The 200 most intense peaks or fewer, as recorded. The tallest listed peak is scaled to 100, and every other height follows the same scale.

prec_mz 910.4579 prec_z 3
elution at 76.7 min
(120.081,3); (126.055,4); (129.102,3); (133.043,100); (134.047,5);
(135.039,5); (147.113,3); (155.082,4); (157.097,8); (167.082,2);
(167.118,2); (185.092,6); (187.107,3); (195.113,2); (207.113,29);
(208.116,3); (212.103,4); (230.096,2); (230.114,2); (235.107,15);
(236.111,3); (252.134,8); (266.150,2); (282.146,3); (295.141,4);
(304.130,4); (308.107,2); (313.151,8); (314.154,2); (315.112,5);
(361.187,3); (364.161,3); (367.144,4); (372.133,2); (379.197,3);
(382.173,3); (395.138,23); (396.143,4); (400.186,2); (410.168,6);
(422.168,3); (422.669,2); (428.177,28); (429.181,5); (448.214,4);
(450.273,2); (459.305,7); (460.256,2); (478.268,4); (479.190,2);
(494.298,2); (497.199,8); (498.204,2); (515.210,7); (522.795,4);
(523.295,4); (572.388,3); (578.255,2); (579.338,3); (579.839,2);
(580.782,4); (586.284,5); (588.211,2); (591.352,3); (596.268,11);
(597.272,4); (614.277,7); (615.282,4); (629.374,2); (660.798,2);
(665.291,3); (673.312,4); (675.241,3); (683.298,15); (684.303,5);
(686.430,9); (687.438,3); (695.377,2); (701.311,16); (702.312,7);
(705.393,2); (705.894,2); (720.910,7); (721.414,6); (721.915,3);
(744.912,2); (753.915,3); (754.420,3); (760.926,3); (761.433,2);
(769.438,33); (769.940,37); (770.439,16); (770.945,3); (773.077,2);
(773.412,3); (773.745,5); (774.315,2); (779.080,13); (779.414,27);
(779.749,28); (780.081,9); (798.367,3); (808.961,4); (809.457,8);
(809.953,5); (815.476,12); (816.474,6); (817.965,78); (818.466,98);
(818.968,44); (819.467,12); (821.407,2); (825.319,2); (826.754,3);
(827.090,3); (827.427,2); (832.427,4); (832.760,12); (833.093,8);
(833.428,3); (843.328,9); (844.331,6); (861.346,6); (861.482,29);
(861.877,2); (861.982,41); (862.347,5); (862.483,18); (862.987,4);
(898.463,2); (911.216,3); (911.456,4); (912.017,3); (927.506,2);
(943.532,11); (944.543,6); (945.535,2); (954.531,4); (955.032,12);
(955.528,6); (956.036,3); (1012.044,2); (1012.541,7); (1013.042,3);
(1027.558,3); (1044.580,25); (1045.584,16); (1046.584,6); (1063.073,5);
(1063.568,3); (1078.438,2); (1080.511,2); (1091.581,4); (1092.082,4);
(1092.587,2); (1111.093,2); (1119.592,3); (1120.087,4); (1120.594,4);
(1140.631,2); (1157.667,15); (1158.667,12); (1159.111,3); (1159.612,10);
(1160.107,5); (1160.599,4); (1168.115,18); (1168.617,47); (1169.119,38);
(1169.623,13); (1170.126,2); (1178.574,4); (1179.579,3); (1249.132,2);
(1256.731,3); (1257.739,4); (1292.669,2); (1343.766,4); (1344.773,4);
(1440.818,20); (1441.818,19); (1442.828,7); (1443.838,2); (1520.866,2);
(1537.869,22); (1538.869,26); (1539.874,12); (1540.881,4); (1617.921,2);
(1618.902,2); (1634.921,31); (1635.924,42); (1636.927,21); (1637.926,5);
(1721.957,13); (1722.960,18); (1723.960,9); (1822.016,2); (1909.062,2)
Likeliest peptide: SFC(+57.02)PGGTDSVSPPPSVITQENLGRVK
Match probability: 0.99
Calculated mass: 2728.3490 Da | Backbone bonds with an ion: 19 of 25 | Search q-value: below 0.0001 | Observed mass: 2728.352 Da | Residues the ladder does not order: S1-F2, G5-T7, S9-V10, G23-V25
Peak assignments: imm C(cam) = 133.043, y15 2+ M+1 = 818.466, y15 2+ = 817.965, y23 2+ M+1 = 1168.617, y15 2+ M+2 = 818.968, y15 M+1 = 1635.924, y16 2+ M+1 = 861.982, y23 2+ M+2 = 1169.119, y14 2+ M+1 = 769.940, y14 2+ = 769.438, y15 = 1634.921, a2 = 207.113, y16 2+ = 861.482, y23 3+ M+2 = 779.749, int PGGTD = 428.177, y23 3+ M+1 = 779.414, y14 M+1 = 1538.869, y9 = 1044.580, b3 = 395.138, y14 = 1537.869, y15 M+2 = 1636.927, y13 = 1440.818, y13 M+1 = 1441.818, y16 2+ M+2 = 862.483, y23 2+ = 1168.115, y16 M+1 = 1722.960, y14 2+ M+2 = 770.439, y9 M+1 = 1045.584, b2 = 235.107, y10 = 1157.667, y16 = 1721.957, y23 2+ M+3 = 1169.623, y23 3+ = 779.080, y15 2+ M+3 = 819.467, y7 = 815.476, y14 M+2 = 1539.874, y10 M+1 = 1158.667, y8 = 943.532, y23-NH3 2+ = 1159.612, y6 = 686.430, y23 3+ M+3 = 780.081, y16 M+2 = 1723.960, int PGGT = 313.151, y15-NH3 2+ = 809.457, y13 2+ = 720.910, y4 = 459.305, y13 M+2 = 1442.828, int PGGTDS = 515.210, y13 2+ M+1 = 721.414, y7 M+1 = 816.474, y8 M+1 = 944.543, y9 M+2 = 1046.584, y15-NH3 2+ M+1 = 809.953, y23-NH3 2+ M+1 = 1160.107, int C(+57.02)PG = 315.112, y15 M+3 = 1637.926, int PGGTD M+1 = 429.181, imm C(cam) M+1 = 134.047, y22 2+ M+1 = 1120.087, y9 2+ = 522.795, b3 M+1 = 396.143, int PGG = 212.103, y9 2+ M+1 = 523.295, y12 = 1343.766, y22 2+ M+2 = 1120.594, a3 = 367.144, y15-H2O 2+ = 808.961, y24 3+ = 832.427, y11 M+1 = 1257.739, y18 2+ = 954.531, y23-NH3 2+ M+2 = 1160.599, y14 M+3 = 1540.881, y16 2+ M+3 = 862.987, int PPPSV = 478.268, y12 M+1 = 1344.773, y1-H2O = 129.102, y10 2+ = 579.338, y11 = 1256.731, y1 = 147.113, y23-H2O 2+ = 1159.111, y14 2+ M+3 = 770.945, int PPPSVI = 591.352, int SPPP = 379.197, y13 2+ M+2 = 721.915, y22 2+ = 1119.592, imm F = 120.081, y6 M+1 = 687.438, a2 M+1 = 208.116, int SPP = 282.146, y9-NH3 = 1027.558, y14-NH3 2+ = 760.926, b2 M+1 = 236.111, y5 = 572.388, y19 2+ = 1012.044, y14-NH3 2+ M+1 = 761.433, int PPSVI = 494.298, y10 2+ M+1 = 579.839, int PGGT M+1 = 314.154, int C(+57.02)PGG = 372.133, y10-NH3 = 1140.631, y13 M+3 = 1443.838

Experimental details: Peptides were generated by digestion with trypsin. Fragmentation was carried out by HCD, with Orbitrap Exploris 480 as the instrument.